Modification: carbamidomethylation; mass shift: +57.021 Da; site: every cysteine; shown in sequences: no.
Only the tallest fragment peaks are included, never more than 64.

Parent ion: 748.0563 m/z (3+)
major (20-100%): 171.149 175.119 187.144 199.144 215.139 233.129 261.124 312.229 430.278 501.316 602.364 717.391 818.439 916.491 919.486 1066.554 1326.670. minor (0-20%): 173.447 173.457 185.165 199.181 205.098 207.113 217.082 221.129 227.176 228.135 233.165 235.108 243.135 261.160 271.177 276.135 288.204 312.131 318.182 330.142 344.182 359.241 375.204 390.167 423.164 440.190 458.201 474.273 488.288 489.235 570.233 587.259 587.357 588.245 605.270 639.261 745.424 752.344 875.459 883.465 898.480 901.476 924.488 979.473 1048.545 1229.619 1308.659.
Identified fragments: y1 (175.119), y2 (288.204), y3 (359.241), y4 (430.278), y5 (501.316), y6 (602.364), y7 (717.391), y8 (818.439), y9 (919.486), y10 (1066.554), y11 (1229.619), y12 (1326.670), b2 (199.144), b3 (312.229), b6 (587.357), b8 (745.424), b10 (916.491), y2-NH3 (271.177), y9-H2O (901.476), y10-H2O (1048.545), y12-H2O (1308.659), b10-H2O (898.480), a2 (171.149), int. FG (205.098), int. TD (217.082), int. PY-CO (233.129), int. IF-CO (233.165), int. PY (261.124), int. IF (261.160), int. FGA (276.135), int. IFG (318.182), int. GTGN (330.142)
Ranked matches: {"VVIFGAGTGNPYFTTDTAAALR": 0.99}
Modified residues: none
Chemical formula: C102H156N26O31
Theoretical neutral mass: 2241.1430 Da
Mass error: +1.8 ppm
Share of listed intensity explained: 76%
Cleavages seen: 16 of 21
Precursor neutral mass: 2241.147 Da
Order taken from the database: F4-A6, G7-T8, G9-N10

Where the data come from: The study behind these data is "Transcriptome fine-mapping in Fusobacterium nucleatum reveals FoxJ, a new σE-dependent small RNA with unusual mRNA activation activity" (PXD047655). Material from Fusobacterium nucleatum subsp. nucleatum ATCC 23726 was analysed. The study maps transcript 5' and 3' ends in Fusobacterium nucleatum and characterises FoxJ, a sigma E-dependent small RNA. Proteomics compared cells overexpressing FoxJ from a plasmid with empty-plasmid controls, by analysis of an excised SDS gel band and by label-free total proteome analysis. Experimental condition: strain: ATCC 23726; material: cells; genome: NZ_CP028109.1. The proteins had been digested by trypsin. How were the spectra acquired? On Orbitrap Fusion, using HCD.